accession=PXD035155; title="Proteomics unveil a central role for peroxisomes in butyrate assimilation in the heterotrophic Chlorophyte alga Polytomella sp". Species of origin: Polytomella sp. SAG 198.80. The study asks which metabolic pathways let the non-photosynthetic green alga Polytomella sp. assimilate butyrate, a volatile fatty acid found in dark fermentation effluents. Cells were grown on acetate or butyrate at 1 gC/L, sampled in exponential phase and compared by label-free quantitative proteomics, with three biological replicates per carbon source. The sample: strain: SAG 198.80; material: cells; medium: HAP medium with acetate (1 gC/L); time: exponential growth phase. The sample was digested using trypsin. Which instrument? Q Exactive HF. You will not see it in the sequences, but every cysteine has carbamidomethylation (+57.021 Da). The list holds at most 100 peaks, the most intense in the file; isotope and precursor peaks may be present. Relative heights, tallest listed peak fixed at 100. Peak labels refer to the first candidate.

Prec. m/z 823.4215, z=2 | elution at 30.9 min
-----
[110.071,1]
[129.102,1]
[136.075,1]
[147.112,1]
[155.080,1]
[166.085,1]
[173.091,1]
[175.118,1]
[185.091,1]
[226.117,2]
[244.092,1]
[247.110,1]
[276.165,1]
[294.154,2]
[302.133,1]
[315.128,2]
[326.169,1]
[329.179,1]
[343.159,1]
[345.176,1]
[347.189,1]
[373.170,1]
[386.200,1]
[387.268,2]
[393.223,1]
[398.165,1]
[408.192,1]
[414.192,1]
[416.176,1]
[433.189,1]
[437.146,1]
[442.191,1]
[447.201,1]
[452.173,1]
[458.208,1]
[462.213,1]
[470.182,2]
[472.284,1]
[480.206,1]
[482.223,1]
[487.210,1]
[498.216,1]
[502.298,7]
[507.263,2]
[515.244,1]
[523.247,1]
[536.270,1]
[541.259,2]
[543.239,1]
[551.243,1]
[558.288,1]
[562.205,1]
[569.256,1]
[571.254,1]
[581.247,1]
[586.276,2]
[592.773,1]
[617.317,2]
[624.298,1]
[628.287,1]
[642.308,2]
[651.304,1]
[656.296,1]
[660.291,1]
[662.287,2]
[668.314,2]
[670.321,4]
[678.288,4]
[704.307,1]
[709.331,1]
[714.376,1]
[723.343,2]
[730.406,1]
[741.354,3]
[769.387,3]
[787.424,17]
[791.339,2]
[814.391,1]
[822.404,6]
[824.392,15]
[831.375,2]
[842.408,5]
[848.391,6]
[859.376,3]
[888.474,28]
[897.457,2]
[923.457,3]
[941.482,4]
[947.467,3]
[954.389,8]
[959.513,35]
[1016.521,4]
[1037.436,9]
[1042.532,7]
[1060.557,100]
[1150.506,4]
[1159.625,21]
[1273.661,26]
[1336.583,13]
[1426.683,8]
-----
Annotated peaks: 175.118 y_1, 387.268 y_3, 502.298 y_4, 617.317 y_5, 730.406 y_6, 787.424 y_7, 888.474 y_8, 959.513 y_9, 1060.557 y_10, 1159.625 y_11, 1273.661 y_12, 173.091 b_2, 373.170 b_4, 487.210 b_5, 586.276 b_6, 1042.532 y_10-H2O, 155.080 b_2-H2O, 226.117 b_3-H2O, 470.182 b_5-NH3, 569.256 b_6-NH3, 345.176 a_4, 558.288 a_6, 244.092 int EN, 302.133 int TAE, 315.128 int AEN, 343.159 int ENV, 386.200 int NVTA, 416.176 int TAEN
Leading candidate: ATAENVTATGLDDIVR (near certain)
Modifications: none
Molecular formula: C68H116N20O27
Calculated monoisotopic mass: 1644.8319 Da
Explained intensity: 62%
Protein: DNA polymerase phi subunit (PPAR00522_LOCUS9923, A0A7S0UW32)
Residues the ladder does not order: A1-T2, A3-E4, I14-V15
Likely interfering peptide: VGHVNYATVPSICYTHPEVAM[Oxidation]VGLSEDEAK/4 at m/z 823.14, with 147.112 y_1, 294.154 b_3, 347.189 y_3, 393.223 b_4, 462.213 y_4, 507.263 b_5, 678.288 y_6, 842.408 b_8, 848.391 y_8, 941.482 b_9, 947.467 y_9